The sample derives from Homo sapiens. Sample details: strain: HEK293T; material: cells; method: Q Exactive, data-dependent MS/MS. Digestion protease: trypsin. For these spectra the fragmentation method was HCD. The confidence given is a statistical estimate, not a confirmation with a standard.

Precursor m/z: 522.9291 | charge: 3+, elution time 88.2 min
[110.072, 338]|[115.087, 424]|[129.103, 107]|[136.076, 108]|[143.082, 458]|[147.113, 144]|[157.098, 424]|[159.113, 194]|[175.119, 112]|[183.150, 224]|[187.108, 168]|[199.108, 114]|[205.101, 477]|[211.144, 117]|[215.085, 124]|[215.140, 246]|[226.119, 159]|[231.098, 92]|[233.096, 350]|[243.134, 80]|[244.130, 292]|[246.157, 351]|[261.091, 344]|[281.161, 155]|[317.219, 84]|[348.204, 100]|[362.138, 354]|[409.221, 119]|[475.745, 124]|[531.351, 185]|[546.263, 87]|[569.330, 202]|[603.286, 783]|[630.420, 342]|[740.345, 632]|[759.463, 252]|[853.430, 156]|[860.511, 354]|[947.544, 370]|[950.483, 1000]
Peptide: AATMEIPIHGNGEAR (confidence 99%)
Molecular formula: C65H107N21O22S | Share of listed intensity explained: 68% | Protein: Arfaptin-2 (ARFIP2, P53365) | Stretches of unproven order: M4-I6, N11-E13
Assigned peaks:
110.072 Imm-H
115.087 a2
143.082 b2
175.119 y1
183.150 int(IP-CO)
205.101 int(TM-CO)
211.144 int(IP)
215.085 int(TM-H2O)
215.140 int(EI-CO)
226.119 b3-H2O
233.096 int(TM)
243.134 int(EI)
244.130 b3
246.157 y2
261.091 int(ME)
348.204 int(PIH)
362.138 int(TME)
475.745 y9^2
546.263 y5
603.286 y6
740.345 y7
853.430 y8
950.483 y9
Apparently also in the isolation window: VSTEVTLAVK/2 at m/z 523.81, with y1 147.113, b2 187.108, y3 317.219, y5 531.351, y6 630.420, y7 759.463, y8 860.511, y9 947.544